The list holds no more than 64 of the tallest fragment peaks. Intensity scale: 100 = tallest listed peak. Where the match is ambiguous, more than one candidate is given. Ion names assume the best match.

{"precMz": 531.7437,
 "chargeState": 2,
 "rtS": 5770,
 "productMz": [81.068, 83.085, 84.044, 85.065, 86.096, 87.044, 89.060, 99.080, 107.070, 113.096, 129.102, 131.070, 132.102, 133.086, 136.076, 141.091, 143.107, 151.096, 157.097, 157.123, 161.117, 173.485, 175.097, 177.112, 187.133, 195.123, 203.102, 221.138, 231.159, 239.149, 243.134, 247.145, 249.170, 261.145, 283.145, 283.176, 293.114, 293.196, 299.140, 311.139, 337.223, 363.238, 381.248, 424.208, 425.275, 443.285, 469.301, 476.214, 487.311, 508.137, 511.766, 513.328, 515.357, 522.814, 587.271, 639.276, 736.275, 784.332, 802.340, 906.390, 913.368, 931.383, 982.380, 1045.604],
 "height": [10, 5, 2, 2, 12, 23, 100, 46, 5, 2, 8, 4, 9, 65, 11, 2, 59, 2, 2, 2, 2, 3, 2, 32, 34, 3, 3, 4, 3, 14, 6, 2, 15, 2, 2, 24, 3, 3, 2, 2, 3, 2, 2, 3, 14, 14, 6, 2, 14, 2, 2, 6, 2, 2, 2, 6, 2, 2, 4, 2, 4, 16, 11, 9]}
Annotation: 132.102: y1 | 261.145: y2 | 424.208: y3 | 587.271: y4 | 906.390: y7 | 157.097: b2 | 476.214: b5 | 639.276: b6 | 802.340: b7 | 931.383: b8 | 243.134: y2-18 | 311.139: b4-18 | 784.332: b7-18 | 913.368: b8-18 | 129.102: a2 | 84.044: imm. E-18 | 86.096: imm. L/I | 136.076: imm. Y
First choice: GVGDFYYEL (prob. 90%)
Modifications: none
Share of listed intensity explained: 14%
Backbone bonds with an ion: 5 of 8
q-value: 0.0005
Protein: Vacuolar-sorting protein SNF8 (SNF8, Q96H20)
Species: Homo sapiens

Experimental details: Organism of origin: Homo sapiens. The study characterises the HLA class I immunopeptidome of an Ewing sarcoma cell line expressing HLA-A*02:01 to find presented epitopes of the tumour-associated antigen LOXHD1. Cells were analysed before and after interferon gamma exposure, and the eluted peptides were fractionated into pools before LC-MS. Sample details: run type: fraction series; strain: SK-N-MC expressing HLA-A*02:01; material: cells; health: Ewing sarcoma; treatment: untreated; extract: HLA class I peptides (bb7.2 immunoprecipitation); fraction: 9. The peptides were not produced by a protease digestion step. MS/MS acquired on Orbitrap Fusion.